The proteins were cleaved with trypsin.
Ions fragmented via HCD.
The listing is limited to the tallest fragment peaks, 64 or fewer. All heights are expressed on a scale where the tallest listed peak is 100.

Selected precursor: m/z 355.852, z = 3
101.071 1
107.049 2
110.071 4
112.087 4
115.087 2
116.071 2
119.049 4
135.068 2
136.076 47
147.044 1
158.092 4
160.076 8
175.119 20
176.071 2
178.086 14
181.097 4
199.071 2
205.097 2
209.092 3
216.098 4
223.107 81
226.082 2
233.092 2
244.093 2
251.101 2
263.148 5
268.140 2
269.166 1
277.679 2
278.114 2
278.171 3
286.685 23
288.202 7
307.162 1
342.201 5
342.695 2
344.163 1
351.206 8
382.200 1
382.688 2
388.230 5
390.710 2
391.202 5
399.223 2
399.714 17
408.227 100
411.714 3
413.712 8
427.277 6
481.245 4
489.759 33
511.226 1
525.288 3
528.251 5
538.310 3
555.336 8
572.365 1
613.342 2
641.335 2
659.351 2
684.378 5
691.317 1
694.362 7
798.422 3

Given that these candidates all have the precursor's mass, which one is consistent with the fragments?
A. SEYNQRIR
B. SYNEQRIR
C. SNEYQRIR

Answer: B
Ion matches (b and y): 5 for A, 8 for B and 5 for C.

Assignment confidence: high, 99%
Peak assignments: 101.071 = Imm-Q; 112.087 = Imm-R-NH3; 136.076 = Imm-Y; 158.092 = y1-NH3; 175.119 = y1; 216.098 = int(NE-CO); 223.107 = a2; 226.082 = int(NE-H2O); 233.092 = b2-H2O; 244.093 = int(NE); 251.101 = b2; 278.114 = int(YN); 278.171 = y4-NH3^2+; 286.685 = y4^2+; 288.202 = y2; 342.201 = y5-H2O^2+; 342.695 = y5-NH3^2+; 351.206 = y5^2+; 399.223 = y6-H2O^2+; 399.714 = y6-NH3^2+; 408.227 = y6^2+; 427.277 = y3-NH3; 481.245 = y7-NH3^2+; 489.759 = y7^2+; 528.251 = int(NEQR); 555.336 = y4-NH3; 572.365 = y4; 684.378 = y5-NH3; 798.422 = y6-NH3